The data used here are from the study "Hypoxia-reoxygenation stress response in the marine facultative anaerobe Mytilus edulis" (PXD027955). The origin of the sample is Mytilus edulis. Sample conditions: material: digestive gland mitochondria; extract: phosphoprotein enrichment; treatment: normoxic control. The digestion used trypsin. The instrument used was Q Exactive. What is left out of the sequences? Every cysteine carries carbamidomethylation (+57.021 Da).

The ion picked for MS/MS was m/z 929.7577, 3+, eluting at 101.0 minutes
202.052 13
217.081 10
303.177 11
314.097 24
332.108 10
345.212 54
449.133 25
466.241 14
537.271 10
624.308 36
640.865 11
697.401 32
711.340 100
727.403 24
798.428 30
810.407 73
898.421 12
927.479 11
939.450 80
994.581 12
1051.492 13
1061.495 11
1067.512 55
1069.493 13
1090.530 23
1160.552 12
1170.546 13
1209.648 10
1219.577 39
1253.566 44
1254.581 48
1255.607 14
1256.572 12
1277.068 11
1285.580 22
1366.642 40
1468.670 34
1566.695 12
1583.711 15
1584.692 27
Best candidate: AM[Oxidation]DDASEILNKDSQWQEVSSAYGAR (prob. 99%)
Calculated monoisotopic mass: 2786.2454 Da
Matched intensity: 49%
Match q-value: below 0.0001
Precursor neutral mass: 2786.251 Da
Order taken from the database: A1-D4, A5-K11, S13-Q14, G23-R25
Ions assigned:
303.177 y(3)
466.241 y(4)
537.271 y(5)
624.308 y(6)
711.340 y(7)
810.407 y(8)
939.450 y(9)
1067.512 y(10)
1253.566 y(11)
1468.670 y(13)
1583.711 y(14)
449.133 b(4)
1566.695 y(14)-NH3
217.081 SE internal